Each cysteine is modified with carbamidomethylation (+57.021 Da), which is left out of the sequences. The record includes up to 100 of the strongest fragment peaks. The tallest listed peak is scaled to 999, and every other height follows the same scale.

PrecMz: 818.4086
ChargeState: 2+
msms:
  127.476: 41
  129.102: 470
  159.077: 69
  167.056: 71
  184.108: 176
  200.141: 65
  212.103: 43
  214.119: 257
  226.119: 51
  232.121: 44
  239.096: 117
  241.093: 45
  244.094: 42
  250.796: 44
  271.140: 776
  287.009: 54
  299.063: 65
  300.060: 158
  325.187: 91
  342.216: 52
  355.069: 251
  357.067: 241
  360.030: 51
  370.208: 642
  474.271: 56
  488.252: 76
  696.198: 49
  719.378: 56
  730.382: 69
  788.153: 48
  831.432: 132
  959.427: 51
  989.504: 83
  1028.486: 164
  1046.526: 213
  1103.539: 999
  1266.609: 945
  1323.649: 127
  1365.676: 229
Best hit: none found
Measured neutral mass: 1634.803 Da

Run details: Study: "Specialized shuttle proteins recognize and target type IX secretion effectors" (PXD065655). Sample species: Flavobacterium johnsoniae. The sample: strain: CJ1827 (streptomycin-resistant derivative of ATCC 17061); material: cell lysate; medium: Casitone Yeast Extract (CYE); extract: anti-GFP co-immunoprecipitation after DSSO cross-linking. Digestion: trypsin. Measured on Q Exactive Plus. Peaks come from MaxQuant's processed lists, in which most multiply charged fragments are given as 1+.